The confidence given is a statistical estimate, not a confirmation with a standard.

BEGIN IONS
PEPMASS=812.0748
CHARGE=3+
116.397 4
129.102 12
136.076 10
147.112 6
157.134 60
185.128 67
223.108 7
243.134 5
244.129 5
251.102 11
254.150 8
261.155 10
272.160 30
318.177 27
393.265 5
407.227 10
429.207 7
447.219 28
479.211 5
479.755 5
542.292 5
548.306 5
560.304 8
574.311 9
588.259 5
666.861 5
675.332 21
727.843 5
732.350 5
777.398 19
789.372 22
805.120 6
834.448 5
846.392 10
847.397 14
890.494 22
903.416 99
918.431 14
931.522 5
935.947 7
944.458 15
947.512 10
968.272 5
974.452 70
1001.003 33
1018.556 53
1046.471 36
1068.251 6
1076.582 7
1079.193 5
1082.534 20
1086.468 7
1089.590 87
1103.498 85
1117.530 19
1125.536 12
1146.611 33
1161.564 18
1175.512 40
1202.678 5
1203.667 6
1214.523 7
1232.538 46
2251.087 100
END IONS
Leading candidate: LASYLDKVQALEEANNDLE[+57.0215]NK (leaning, 75%)
Neutral mass: 2433.203 Da
Assigned peaks: y1 +K 147.112, y2 +N 261.155, y3 +E[+57.0215] 447.219, y4 +L 560.304, y5 +D 675.332, y6 +N 789.372, y7 +N 903.416, y8 +A 974.452, y9 +E 1103.498, y10 +E 1232.538, y19++ 1125.536, b2 +LA 185.128, b3 +S 272.160, b5 +YL 548.306, b8 +DKV 890.494, b9 +Q 1018.556, b10 +A 1089.590, b11 +L 1202.678, y1-H2O 129.102, y2-NH3 244.129, y3-H2O 429.207, y4-H2O 542.292, y8-NH3++ 479.211, y9-NH3 1086.468, y10-H2O 1214.523, b3-H2O 254.150, a2 157.134, int. SY-CO 223.108, int. LE 243.134, int. SY 251.102, immonium Y 136.076

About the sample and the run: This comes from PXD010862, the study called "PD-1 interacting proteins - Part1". The sample under study is from Mus musculus. Recorded for this sample: material: CD4+ effector T cells; extract: Strep-Tactin affinity purification of PD-1 complexes. The proteins had been digested by trypsin. Acquired on Orbitrap Fusion Lumos. Fragment m/z values are singly charged equivalents where a charge could be assigned, and as recorded otherwise.